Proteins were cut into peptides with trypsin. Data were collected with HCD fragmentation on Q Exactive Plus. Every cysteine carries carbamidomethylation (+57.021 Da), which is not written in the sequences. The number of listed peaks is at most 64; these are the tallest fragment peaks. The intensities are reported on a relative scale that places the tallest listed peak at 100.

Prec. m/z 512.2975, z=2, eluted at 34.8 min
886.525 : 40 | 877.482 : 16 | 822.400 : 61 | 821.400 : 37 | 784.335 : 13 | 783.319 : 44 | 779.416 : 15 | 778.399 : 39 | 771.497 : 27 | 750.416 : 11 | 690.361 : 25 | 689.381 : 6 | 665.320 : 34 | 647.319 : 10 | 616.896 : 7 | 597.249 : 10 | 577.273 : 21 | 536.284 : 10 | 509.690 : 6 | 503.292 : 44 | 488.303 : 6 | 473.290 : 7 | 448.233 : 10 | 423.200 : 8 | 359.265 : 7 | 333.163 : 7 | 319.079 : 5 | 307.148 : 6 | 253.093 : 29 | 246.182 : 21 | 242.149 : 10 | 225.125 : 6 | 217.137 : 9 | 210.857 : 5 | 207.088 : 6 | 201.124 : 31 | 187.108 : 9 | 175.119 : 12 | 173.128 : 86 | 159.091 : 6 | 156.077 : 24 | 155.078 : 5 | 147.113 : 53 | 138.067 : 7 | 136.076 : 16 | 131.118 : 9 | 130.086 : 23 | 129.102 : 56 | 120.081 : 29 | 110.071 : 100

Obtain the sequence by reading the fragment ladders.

With a charge of 2+, the precursor at m/z 512.2975 amounts to 1022.580 Da as a neutral molecule.

y series (read from the C-terminus; start 19.018, water plus a proton):
y1 147.113: +128.095 = K
y2 246.182: +99.069 = V
y3 359.265: +113.083 = L/I
y4 488.303: +129.038 = E
Step from the final y ion to the whole peptide (MH+): 535.28 = an unassigned stretch

b ions in order from the N-terminus, measured from a proton (1.007):
b(n) 423.200: +422.193 = an unassigned stretch
b(n) 536.284: +113.084 = L/I
b(n) 665.320: +129.036 = E
b(n) 778.399: +113.079 = L/I
b(n) 877.482: +99.083 = V
Mass difference, last b ion to MH+ minus H2O: 128.10 = K

From these steps alone: [422.193]LELVK. Mass does not tell L from I, so L stands for either.

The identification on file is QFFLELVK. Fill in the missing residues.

422.193 Da is QFF, whose residues add up to 422.195.
Peptide mass: 1022.580 Da (calculated).

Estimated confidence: 98%
Identified fragments:
ion	m/z
immonium F	120.081
y1-H2O	129.102
y1-NH3	130.086
y1	147.113
y2	246.182
y3	359.265
b3	423.200
y4	488.303
precursor-H2O++	503.292
b4	536.284
b5-H2O	647.319
b5	665.320
a6	750.416
b6	778.399
b7	877.482